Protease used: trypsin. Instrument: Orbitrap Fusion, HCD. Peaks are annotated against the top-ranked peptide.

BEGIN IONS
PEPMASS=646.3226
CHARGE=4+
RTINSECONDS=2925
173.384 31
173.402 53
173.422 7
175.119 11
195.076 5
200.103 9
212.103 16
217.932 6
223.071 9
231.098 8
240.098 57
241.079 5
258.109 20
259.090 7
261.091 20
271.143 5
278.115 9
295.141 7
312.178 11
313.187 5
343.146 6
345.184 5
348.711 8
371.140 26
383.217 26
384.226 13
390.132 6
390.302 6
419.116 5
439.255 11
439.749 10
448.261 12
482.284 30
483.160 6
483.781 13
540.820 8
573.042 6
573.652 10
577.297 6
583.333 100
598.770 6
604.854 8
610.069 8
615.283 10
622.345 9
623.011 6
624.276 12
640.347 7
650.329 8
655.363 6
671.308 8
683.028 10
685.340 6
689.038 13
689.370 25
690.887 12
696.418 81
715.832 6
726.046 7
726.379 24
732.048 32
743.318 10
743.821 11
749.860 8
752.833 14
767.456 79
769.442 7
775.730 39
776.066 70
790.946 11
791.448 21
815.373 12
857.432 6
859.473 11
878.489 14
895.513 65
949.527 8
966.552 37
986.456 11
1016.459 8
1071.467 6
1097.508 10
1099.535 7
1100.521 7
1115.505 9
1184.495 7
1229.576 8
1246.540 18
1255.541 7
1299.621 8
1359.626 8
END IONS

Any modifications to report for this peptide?
No.

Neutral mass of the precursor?
The expression (m/z − 1.00728) × 4 evaluates to 2581.261 Da.

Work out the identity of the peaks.
175.119 y(1) +R, 312.178 y(2) +H, 383.217 y(3) +A, 482.284 y(4) +V, 583.333 y(5) +T, 696.418 y(6) +L, 348.711 y(6) 2+, 767.456 y(7) +A, 384.226 y(7) 2+, 895.513 y(8) +Q, 448.261 y(8) 2+, 966.552 y(9) +A, 483.781 y(9) 2+, 655.363 y(12) 2+ +TEL, 690.887 y(13) 2+ +A, 790.946 y(15) 2+ +SL, 859.473 y(16) 2+ +H, 622.345 y(17) 3+ +F, 689.038 y(19) 3+ +EA, 732.048 y(20) 3+ +E, 775.730 y(21) 3+ +M, 258.109 b(2) +EQ, 878.489 y(8)-NH3, 439.255 y(8)-H2O 2+, 439.749 y(8)-NH3 2+, 949.527 y(9)-NH3, 240.098 b(2)-H2O, 241.079 b(2)-NH3, 371.140 b(3)-H2O, 1184.495 b(10)-H2O, 1255.541 b(11)-H2O, 743.318 b(13)-H2O 2+, 743.821 b(13)-NH3 2+, 200.103 internal AQ, 231.098 internal TE, 261.091 internal ME, 271.143 internal AQA, 313.187 internal LAQ, 390.132 internal MEE, 689.370 y(19) 3+ isotope, 776.066 y(21) 3+ isotope, 791.448 y(15) 2+ isotope

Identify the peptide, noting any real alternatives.
EQMEEAFHSLATELAQALTVAHR
Chance of being right: 0.99